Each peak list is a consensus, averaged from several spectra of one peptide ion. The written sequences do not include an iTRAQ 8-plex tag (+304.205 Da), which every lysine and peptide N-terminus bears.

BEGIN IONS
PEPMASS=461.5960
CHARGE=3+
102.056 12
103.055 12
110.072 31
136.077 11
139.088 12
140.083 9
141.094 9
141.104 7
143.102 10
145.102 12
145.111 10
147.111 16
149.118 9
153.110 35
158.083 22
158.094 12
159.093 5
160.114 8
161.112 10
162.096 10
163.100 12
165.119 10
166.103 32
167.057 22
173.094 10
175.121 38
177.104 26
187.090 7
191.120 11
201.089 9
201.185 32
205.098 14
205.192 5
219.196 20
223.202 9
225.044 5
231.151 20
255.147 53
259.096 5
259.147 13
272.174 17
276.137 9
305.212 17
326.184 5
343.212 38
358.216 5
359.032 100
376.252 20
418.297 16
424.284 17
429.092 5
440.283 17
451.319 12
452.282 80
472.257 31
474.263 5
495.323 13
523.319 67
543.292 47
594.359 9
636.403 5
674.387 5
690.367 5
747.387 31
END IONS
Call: FALGFAEAPR
Assignment confidence: 99%
Competing matches: -
Modified residues: only the fixed ones
Formula: C58[13C]7H99N16[15N]O16
Explained intensity: 42%
Bond coverage: 9 of 9
Source protein: Formate hydrogenlyase subunit 5 (hycE, P16431)
Position in protein: 469-478
Protein's organism: Escherichia coli
Residues whose order the peaks leave open: none
Peak assignments:
mz,ion
175.121,y1
272.174,y2
343.212,y3
472.257,y4
543.292,y5
690.367,y6
747.387,y7
452.282,b1
523.319,b2
636.403,b3
158.094,y1-NH3
255.147,y2-NH3
326.184,y3-NH3
424.284,a1
495.323,a2
276.137,int. GFA
102.056,E immonium
305.212,intact tag

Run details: The specimen is from Escherichia coli. Ion dissociation was performed by HCD.